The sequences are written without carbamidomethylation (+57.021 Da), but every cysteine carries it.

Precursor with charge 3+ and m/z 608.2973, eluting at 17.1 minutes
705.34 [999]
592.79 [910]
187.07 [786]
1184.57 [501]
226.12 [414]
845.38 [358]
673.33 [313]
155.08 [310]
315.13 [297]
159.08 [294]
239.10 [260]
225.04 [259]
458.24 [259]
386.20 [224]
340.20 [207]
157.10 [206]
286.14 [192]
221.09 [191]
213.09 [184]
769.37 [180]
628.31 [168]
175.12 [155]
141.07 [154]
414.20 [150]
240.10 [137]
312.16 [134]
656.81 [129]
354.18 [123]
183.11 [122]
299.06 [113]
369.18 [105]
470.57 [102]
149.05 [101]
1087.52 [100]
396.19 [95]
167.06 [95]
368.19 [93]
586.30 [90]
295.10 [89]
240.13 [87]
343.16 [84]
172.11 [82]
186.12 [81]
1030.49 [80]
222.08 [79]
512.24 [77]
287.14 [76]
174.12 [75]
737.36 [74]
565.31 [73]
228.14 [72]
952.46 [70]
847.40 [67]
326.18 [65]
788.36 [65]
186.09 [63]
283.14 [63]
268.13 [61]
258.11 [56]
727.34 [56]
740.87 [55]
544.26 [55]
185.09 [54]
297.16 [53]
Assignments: 155.08 [int PG], 157.10 [int VG], 159.08 [a2], 175.12 [y1], 186.12 [int GK], 187.07 [b2], 226.12 [int GAP], 228.14 [int VGA], 268.13 [b3-H2O], 283.14 [int GAPG], 286.14 [b3], 287.14 [y2-NH3], 297.16 [int APGA], 340.20 [int PGGK], 343.16 [b4], 386.20 [a5], 396.19 [b5-H2O], 414.20 [b5], 458.24 [y4], 512.24 [y5-NH3], 544.26 [y12^2], 586.30 [y6], 592.79 [y13^2], 628.31 [y14^2], 656.81 [y15^2], 673.33 [y7], 705.34 [y16^2], 740.87 [y17^2], 769.37 [y18^2], 788.36 [y8], 845.38 [y9], 1030.49 [y11], 1087.52 [y12], 1184.57 [y13]
Ranking: {"GEVGAPGAPGGKGDSGAPGER": "very high"}
Monoisotopic mass: 1821.8606 Da; Share of listed intensity explained: 69%; Backbone bonds with an ion: 15 of 20; Protein match: Collagen alpha-1(III) chain (Col3a1, P08121); Species: Mus musculus; Residues whose order the peaks leave open: G1-E2, G11-K12, G16-A17, P18-E20

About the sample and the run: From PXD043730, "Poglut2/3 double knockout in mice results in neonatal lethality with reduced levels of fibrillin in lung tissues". The specimen is from Mus musculus. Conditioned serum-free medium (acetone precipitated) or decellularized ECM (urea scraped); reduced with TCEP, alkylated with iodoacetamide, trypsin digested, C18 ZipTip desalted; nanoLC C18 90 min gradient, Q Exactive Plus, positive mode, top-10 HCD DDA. Proteolysis: trypsin. How were the ions fragmented? By HCD.